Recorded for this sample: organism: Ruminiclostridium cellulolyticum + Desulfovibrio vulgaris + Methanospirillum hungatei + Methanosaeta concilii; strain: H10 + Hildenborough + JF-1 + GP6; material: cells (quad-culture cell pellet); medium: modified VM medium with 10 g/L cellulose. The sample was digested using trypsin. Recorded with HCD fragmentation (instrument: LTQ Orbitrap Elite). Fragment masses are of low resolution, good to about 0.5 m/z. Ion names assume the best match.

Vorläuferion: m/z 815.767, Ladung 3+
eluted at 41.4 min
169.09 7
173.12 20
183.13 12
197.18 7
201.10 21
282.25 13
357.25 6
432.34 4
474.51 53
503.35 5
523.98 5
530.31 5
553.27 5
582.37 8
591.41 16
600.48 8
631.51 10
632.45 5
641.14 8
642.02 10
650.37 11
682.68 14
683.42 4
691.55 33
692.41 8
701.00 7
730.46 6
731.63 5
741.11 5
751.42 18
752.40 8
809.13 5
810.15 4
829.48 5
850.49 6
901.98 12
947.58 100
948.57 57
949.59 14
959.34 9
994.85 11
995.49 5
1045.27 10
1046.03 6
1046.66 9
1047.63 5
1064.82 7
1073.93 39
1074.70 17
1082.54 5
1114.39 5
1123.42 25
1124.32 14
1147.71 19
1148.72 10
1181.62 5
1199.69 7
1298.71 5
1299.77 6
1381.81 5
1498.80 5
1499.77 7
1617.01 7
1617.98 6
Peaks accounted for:
432.34	y4
503.35	y5
650.37	y6
751.42	y7
850.49	y8
947.58	y9
474.51	y9^2
1046.66	y10
523.98	y10^2
1147.71	y11
1617.01	y16
809.13	y16^2
582.37	y17^3
901.98	y18^2
959.34	y19^2
994.85	y20^2
1045.27	y21^2
1073.93	y22^2
1123.42	y23^2
201.10	b2
357.25	b4
829.48	b9
1199.69	b13
600.48	b13^2
1298.71	b14
1498.80	b16
183.13	b2-18
282.25	b3-18
683.42	b8-18
1181.62	b13-18
591.41	b13-18^2
1381.81	b15-18
691.55	b15-18^2
173.12	a2
752.40	y7+i
948.57	y9+i
1047.63	y10+i
1148.72	y11+i
1617.98	y16+i
Sequence: VTVGTAN(deam)GKPGDTVTVPVTFADVAK
Confidence in the match: 85%
Modified residues: deamidation on N7
Elemental formula: C108H177N27O37
Cleavages seen: 17 of 24
Protein match: Cellulosome anchoring protein cohesin region (Ccel_0728, B8I7V0)
Position in protein: 290-314
Organism: Ruminiclostridium cellulolyticum